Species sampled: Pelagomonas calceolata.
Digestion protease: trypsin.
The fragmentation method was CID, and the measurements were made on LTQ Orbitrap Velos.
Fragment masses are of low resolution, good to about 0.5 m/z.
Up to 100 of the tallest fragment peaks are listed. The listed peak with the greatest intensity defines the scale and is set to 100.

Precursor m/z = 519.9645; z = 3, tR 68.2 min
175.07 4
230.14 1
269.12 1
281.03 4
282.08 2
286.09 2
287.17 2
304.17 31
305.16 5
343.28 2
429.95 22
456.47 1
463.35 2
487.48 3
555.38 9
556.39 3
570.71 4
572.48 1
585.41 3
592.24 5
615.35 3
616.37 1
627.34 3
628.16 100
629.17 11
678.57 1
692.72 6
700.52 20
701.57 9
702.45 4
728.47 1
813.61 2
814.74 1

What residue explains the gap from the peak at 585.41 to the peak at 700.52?
The interval measures 115.11 and matches aspartate (D), residue mass 115.03.

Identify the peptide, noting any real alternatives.
(tmt)-LLEDLLGRDER
Confidence in the match: 99%
Runners-up: n/a

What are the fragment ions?
y1 +R 175.07
y2 +E 304.17
y7++ 429.95
y8++ +D 487.48
b1 +(tmt)-L 343.28
b3 +LE 585.41
b4 +D 700.52
b5 +L 813.61
b9++ 628.16
y2-H2O 286.09
y5-NH3 615.35
y5-NH3 isotope 616.37
b4 isotope 701.57
b5 isotope 814.74

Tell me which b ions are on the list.
b1, b3, b4, b5 and b9.

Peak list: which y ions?
y1, y2, y7 and y8.

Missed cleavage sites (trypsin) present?
missed=1; after R8.